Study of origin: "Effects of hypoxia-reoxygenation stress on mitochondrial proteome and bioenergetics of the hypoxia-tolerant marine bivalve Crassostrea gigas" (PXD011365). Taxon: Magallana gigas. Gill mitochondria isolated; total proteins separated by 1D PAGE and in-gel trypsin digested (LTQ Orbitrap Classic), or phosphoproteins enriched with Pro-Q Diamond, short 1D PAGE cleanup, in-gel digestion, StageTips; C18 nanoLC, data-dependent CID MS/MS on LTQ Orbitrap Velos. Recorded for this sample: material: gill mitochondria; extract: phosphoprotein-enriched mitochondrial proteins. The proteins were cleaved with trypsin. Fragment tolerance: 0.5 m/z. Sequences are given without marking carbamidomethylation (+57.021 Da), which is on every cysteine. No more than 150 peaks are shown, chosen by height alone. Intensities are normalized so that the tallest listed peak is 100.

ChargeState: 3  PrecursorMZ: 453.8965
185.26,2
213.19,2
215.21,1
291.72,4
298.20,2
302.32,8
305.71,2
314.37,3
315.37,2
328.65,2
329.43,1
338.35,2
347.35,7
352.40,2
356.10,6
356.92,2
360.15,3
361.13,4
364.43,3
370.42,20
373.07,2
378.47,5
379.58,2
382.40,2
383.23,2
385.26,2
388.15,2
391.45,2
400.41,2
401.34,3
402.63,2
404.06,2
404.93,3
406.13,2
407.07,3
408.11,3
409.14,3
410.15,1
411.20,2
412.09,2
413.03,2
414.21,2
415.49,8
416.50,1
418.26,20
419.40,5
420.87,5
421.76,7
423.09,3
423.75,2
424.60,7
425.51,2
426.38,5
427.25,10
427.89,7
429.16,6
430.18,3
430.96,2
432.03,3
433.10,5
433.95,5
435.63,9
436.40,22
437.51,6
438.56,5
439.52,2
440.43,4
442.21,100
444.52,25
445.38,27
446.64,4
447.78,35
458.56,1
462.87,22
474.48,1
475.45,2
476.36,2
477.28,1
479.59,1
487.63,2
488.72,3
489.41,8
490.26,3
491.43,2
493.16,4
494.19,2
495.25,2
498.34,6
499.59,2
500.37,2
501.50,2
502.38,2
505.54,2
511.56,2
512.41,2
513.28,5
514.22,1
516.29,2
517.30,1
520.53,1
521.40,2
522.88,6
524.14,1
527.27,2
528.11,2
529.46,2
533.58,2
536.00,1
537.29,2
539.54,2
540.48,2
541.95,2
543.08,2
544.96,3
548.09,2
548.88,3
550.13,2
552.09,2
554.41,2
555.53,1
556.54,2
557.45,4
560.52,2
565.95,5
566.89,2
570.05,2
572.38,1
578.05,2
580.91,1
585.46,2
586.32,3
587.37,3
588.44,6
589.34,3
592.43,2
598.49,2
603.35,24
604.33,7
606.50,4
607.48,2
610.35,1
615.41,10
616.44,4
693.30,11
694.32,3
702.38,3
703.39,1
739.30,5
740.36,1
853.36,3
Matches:
* EGEKSPENAATVK - 99%
Precursor mass error: -0.1 ppm
Explained intensity: 31%
Cleavages seen: 6 of 12
Order taken from the database: E1-K4, P6-E7, T11-K13
Matched peaks:
302.32 y(6)²⁺
347.35 y(3)
370.42 b(7)-H2O²⁺
415.49 y(8)²⁺
418.26 y(4)
419.40 y(4) isotope
427.25 b(4)-NH3 or b(8)-H2O²⁺
436.40 b(8)²⁺
444.52 b(4)
447.78 prec-H2O³⁺
462.87 b(9)-H2O²⁺
489.41 y(5)
490.26 y(5) isotope
603.35 y(6)
604.33 y(6) isotope